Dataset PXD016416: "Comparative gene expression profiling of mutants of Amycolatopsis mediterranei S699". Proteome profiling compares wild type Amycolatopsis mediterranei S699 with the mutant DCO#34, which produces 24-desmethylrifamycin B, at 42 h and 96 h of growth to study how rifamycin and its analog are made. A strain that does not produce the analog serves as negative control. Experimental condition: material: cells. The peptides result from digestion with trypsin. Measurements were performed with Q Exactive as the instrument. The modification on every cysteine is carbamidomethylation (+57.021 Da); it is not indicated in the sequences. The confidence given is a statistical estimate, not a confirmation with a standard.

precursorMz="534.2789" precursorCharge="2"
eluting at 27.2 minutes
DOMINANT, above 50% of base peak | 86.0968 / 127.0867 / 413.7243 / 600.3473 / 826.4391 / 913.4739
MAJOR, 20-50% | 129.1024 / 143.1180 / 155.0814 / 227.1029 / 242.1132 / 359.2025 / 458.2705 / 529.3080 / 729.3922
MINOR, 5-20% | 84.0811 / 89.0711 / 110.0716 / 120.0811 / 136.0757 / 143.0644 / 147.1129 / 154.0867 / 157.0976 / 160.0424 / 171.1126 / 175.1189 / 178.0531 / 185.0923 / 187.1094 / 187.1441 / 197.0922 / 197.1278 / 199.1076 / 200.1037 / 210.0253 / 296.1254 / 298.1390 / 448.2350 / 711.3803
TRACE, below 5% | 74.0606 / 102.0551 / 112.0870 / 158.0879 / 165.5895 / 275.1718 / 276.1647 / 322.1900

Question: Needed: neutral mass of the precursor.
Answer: By the relation M = (m/z − 1.00728) × 2, M is 1066.543 Da.

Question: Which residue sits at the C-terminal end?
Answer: The residue is arginine (R).

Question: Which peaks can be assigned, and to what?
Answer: Imm-E 102.0551; Imm-R-NH3 112.0870; a2 127.0867; int(AV-CO) 143.1180; b2 155.0814; int(PS-CO) 157.0976; int(AV) 171.1126; y1 175.1189; int(PS) 185.0923; int(VS) 187.1094; int(PE-CO) 199.1076; int(PE) 227.1029; b3 242.1132; int(PEA) 298.1390; y3 359.2025; y8++ 413.7243; y9-H2O++ 448.2350; y4 458.2705; y5 529.3080; y6 600.3473; y7-H2O 711.3803; y7 729.3922; y8 826.4391; y9 913.4739

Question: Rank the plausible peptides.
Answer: GPSPEAAVSPR [99%]